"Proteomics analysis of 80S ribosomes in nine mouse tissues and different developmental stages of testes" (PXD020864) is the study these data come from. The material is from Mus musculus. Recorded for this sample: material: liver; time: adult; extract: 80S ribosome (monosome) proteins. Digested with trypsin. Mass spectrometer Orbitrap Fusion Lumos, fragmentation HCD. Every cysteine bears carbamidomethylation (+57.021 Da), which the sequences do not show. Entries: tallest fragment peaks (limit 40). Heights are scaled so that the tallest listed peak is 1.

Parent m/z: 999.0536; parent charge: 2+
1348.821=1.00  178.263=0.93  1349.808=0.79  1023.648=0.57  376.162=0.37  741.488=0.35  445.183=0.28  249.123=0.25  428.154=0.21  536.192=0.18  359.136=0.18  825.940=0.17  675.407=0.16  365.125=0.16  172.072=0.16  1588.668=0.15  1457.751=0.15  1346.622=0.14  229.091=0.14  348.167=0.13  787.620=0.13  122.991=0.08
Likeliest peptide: [Carbamyl]-QGFCIPVEPGKPGLLLTK [40%]
Labelled peaks: 1348.821 = y13; 1023.648 = y10; 376.162 = b3; 741.488 = y7; 536.192 = b4; 359.136 = b3-NH3; 365.125 = int(GFC); 172.072 = b1; 229.091 = b2; 348.167 = a3